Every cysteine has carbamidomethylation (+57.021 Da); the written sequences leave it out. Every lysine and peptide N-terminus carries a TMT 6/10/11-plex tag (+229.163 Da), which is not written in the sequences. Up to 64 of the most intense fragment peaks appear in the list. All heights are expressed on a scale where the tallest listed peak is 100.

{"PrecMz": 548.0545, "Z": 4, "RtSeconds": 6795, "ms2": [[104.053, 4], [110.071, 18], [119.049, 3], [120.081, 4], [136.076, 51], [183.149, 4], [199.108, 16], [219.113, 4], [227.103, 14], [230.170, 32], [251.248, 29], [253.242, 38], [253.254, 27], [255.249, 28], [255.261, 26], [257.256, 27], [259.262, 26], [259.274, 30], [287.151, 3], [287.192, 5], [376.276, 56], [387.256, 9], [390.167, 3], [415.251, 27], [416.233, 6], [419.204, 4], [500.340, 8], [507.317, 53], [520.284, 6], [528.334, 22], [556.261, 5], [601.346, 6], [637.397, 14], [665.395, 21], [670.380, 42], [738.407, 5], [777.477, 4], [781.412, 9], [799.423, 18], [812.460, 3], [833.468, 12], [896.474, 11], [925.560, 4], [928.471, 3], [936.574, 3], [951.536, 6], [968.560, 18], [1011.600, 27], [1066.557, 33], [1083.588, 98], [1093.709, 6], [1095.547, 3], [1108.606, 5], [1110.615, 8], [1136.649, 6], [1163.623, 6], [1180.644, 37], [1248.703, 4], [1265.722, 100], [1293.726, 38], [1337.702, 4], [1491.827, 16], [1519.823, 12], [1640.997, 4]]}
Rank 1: GQLHFRDPLPEYMK (confidence 99%)
Modified residues: only the fixed ones
Formula: C95[13C]8H159N23[15N]2O25S
Theoretical neutral mass: 2188.1869 Da
Explained intensity: 61%
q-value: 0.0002
Protein: Uncharacterized protein (MGAL_10B058600, A0A8B6F3H4)
Protein positions: 1871-1884
Protein's organism: Mytilus galloprovincialis
Measured neutral mass: 2188.189 Da
Residues whose order the peaks leave open: none
Assignments:
104.053  immonium M
110.071  immonium H
120.081  immonium F
136.076  immonium Y
199.108  PE-CO internal
227.103  PE internal
230.170  whole tag
287.192  b1+
376.276  y1+
387.256  a2+
390.167  PEY internal
415.251  b2+
419.204  FRD internal
500.340  a3+
507.317  y2+
528.334  b3+
556.261  HFRD internal
637.397  a4+
665.395  b4+
670.380  y3+
781.412  y4-H2O+
799.423  y4+
812.460  b5+
896.474  y5+
951.536  b6-NH3+
968.560  b6+
1066.557  b7-NH3+
1083.588  b7+
1163.623  b8-NH3+
1180.644  b8+
1293.726  b9+
1491.827  a11+
1519.823  b11+

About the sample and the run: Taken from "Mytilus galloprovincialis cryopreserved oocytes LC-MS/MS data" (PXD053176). The biological material was derived from Mytilus galloprovincialis. Experimental condition: material: oocytes; multiplexed conditions: seawater control, DMSO 1.5 M, ethylene glycol 1.5 M, each cryoprotectant with flash freezing or monitored slow freezing; fraction: 6. The proteins underwent trypsin digestion. Instrument: LTQ Orbitrap Elite.